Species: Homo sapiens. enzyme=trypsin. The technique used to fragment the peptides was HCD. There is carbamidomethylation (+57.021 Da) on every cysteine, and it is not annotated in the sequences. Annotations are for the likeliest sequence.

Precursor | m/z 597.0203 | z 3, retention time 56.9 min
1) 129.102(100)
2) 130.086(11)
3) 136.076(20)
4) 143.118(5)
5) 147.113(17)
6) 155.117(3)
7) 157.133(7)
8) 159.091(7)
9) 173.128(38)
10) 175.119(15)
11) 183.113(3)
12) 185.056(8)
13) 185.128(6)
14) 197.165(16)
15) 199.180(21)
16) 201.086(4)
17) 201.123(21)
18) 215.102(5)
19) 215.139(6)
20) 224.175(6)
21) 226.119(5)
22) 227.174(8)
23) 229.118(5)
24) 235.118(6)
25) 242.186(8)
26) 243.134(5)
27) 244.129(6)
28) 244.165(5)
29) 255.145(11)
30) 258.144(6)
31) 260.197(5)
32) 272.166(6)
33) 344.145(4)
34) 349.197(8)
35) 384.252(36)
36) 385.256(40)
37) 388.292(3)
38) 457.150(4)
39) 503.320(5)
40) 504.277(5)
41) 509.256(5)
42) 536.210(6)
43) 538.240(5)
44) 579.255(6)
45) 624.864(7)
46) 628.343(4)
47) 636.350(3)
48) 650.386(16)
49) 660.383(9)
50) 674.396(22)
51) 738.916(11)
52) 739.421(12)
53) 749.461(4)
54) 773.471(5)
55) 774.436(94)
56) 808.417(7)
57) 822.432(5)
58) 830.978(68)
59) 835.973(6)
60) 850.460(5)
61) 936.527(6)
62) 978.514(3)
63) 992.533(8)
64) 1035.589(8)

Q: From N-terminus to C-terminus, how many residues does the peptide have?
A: 15 residues.

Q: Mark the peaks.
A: 175.12 [y1]; 660.38 [y5]; 773.47 [y6]; 936.53 [y7]; 1035.59 [y8]; 624.86 [y10^2+]; 674.40 [y11^2+]; 738.92 [y12^2+]; 774.44 [y13^2+]; 830.98 [y14^2+]; 242.19 [b2]; 255.15 [y2-17]; 224.18 [b2-18]; 136.08 [imm Y]; 739.42 [y12^2+ isotope]

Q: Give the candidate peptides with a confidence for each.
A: KLAEVGRVYLFLQPR (prob. 0.98)

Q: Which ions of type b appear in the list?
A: b2.